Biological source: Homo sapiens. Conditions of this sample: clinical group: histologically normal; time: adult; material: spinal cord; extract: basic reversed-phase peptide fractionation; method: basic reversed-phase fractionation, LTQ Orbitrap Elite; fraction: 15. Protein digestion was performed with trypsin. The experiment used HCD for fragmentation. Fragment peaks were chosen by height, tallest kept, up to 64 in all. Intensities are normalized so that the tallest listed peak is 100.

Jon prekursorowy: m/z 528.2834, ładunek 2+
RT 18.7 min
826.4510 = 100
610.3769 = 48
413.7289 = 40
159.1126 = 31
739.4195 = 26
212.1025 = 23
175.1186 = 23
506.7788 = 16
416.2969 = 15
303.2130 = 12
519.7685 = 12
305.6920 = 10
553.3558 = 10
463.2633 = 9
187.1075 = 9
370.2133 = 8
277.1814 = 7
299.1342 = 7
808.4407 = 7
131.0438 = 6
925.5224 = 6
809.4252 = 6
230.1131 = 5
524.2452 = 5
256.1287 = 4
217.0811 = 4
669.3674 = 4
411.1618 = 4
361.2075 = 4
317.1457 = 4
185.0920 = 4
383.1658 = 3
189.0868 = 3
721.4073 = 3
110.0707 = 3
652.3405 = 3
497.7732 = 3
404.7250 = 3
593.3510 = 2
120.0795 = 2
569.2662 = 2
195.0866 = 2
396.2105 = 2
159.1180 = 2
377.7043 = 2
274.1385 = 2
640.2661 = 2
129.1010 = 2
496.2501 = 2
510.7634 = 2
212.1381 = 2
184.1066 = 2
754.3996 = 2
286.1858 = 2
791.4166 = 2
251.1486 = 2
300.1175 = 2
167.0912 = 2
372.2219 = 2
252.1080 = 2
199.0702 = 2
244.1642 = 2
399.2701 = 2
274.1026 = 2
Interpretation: [+43.0058]-SVSEGHLKR (99%)
Mods: carbamylation on the N-terminus
Molecular formula: C43H74N16O15
Precursor mass error: +0.3 ppm
Explained intensity: 86%
From protein: Glial fibrillary acidic protein (GFAP, P14136)
Position in protein: 398-406
Species: Homo sapiens
Measured neutral mass: 1054.552 Da
Order taken from the database: none
Peaks accounted for:
175.1186: y1
303.2130: y2
416.2969: y3
553.3558: y4
277.1814: y4(2+)
610.3769: y5
305.6920: y5(2+)
739.4195: y6
370.2133: y6(2+)
826.4510: y7
413.7289: y7(2+)
925.5224: y8
463.2633: y8(2+)
131.0438: b1
230.1131: b2
317.1457: b3
640.2661: b6
286.1858: y2-NH3
399.2701: y3-NH3
593.3510: y5-NH3
721.4073: y6-H2O
361.2075: y6-H2O(2+)
808.4407: y7-H2O
809.4252: y7-NH3
404.7250: y7-H2O(2+)
212.1025: b2-H2O
299.1342: b3-H2O
519.7685: precursor-NH3(2+)
159.1126: VS-CO internal
167.0912: GH-CO internal
187.1075: VS internal
189.0868: SE-CO internal
195.0866: GH internal
199.0702: SE-H2O internal
217.0811: SE internal
251.1486: HL internal
274.1026: SEG internal
411.1618: SEGH internal
110.0707: H immonium